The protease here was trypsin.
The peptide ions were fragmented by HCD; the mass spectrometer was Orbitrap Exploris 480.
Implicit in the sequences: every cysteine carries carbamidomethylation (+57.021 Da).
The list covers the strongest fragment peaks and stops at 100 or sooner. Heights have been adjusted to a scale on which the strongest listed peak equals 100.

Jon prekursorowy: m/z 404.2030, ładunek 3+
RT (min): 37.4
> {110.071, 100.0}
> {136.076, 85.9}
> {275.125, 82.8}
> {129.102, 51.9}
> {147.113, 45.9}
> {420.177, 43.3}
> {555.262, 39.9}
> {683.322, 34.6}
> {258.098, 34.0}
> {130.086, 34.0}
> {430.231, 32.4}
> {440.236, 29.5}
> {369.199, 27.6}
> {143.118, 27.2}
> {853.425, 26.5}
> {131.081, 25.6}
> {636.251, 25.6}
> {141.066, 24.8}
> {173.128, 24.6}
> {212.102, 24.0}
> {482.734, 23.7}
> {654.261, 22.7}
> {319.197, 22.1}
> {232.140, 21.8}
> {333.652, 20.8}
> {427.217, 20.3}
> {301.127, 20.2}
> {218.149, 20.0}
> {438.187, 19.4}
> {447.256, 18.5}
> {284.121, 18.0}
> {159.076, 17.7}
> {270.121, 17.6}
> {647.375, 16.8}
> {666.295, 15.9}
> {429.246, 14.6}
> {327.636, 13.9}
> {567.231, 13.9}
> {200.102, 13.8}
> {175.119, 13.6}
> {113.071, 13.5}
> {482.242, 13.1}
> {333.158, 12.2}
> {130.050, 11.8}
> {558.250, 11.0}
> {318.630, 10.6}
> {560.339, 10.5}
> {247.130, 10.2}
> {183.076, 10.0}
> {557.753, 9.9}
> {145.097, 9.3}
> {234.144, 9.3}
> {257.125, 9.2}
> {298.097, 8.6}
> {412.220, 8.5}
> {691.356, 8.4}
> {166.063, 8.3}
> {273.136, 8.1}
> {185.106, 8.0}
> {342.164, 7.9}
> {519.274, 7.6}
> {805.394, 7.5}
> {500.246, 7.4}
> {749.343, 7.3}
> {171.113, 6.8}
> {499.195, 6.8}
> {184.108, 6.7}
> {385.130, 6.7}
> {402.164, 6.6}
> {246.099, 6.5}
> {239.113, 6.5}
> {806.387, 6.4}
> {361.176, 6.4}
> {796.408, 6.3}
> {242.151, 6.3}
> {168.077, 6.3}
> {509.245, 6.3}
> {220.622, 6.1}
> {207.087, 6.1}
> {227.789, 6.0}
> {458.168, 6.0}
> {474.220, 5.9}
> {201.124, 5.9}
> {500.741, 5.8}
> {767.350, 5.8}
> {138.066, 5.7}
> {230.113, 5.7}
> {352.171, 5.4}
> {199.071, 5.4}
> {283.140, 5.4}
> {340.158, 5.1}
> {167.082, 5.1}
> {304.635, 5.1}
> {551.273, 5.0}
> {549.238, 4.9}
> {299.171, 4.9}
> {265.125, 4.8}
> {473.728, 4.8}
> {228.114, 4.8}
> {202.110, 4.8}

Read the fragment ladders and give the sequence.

Taking the precursor at m/z 404.2030 with its charge of 3+, we get a neutral mass of 1209.587 Da.

y ladder, starting at 19.018 for water plus a proton, read from the C-terminus:
y1 175.119: +156.101 = R
y2 232.140: +57.021 = G
y3 369.199: +137.059 = H
y4 440.236: +71.037 = A
y5 555.262: +115.026 = D
y6 683.322: +128.060 = Q
y7 796.408: +113.086 = L/I
y8 853.425: +57.017 = G
What remains between the final y ion and the whole peptide (MH+)? 357.17 = a stretch of undetermined residues

b series, N-terminal end first, starting from the mass of a proton (1.007):
b2 159.076: +158.069 = a gap that may be A + S, or G + T (this step gives no order)
b3 230.113: +71.037 = A

Between the cleavages of b 230.113 and y 853.425, by the precursor mass: 128.06 = Q

These steps get as far as (158.069 Da)AQGLQDAHGR, leaving the gaps open. Leu and Ile weigh the same, so both are written L.

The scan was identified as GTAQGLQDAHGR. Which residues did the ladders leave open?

158.069 Da is GT, whose residues add up to 158.069.
Total: 1209.585 Da calculated, 1209.587 Da from the precursor.

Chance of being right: 99%
Assigned peaks: 110.07: Imm-H; 555.26: y_5+; 683.32: y_6+; 440.24: y_4+; 369.20: y_3+; 853.43: y_8+; 131.08: a_2+; 141.07: b_2-H2O+; 212.10: b_3-H2O+; 482.73: y_9-NH3++; 232.14: y_2+; 333.65: y_6-NH3++; 427.22: y_8++; 159.08: b_2+; 666.30: y_6-NH3+; 175.12: y_1+; 482.24: y_9-H2O++; 333.16: y_6-H2O++; 257.13: internal AQG; 185.11: y_3++; 342.16: y_6++; 796.41: y_7+; 220.62: y_4++; 230.11: b_3+; 352.17: y_3-NH3+; 340.16: b_4-H2O+; 299.17: internal QGL